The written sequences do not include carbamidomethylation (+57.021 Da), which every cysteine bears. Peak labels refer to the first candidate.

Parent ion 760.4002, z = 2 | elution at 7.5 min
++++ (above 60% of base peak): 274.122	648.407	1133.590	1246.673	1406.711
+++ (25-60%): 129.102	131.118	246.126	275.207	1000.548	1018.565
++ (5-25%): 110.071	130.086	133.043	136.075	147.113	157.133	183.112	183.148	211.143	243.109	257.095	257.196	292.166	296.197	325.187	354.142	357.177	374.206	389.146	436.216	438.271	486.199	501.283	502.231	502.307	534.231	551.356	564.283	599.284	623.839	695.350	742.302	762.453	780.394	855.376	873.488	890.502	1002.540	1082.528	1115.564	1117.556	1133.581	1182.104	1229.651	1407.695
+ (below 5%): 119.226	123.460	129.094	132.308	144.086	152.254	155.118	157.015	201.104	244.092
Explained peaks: 129.102 is y(1)-H2O; 130.086 is y(1)-NH3; 133.043 is Imm-C(cam); 136.075 is Imm-Y; 147.113 is y(1); 183.148 is internal-PL-CO; 211.143 is internal-PL; 243.109 is internal-QN; 244.092 is internal-DQ; 246.126 is a(2); 257.196 is y(2)-H2O; 274.122 is b(2); 275.207 is y(2); 292.166 is internal-YK; 325.187 is internal-NPL; 357.177 is internal-LDQ; 374.206 is internal-PLY; 389.146 is internal-CLD; 438.271 is y(3); 502.231 is b(4); 551.356 is y(4); 623.839 is y(10)^2; 648.407 is y(5); 695.350 is y(11)-NH3^2; 762.453 is y(6); 855.376 is b(7)-NH3; 873.488 is y(7)-NH3; 890.502 is y(7); 1018.565 is y(8); 1082.528 is b(9); 1133.590 is y(9); 1229.651 is y(10)-NH3; 1246.673 is y(10); 1406.711 is y(11)
ID: ICLDQQNPLYKK, confident, 99%
Mods: only the fixed ones
Elemental formula: C67H110N18O20S
Intensity explained: 74%
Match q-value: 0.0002
Order not shown by the fragments: none

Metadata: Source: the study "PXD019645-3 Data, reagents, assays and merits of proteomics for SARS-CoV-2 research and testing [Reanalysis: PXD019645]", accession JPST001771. Experimental condition: material: cells. Peptides were generated by digestion with trypsin. MS used: Orbitrap Fusion Lumos.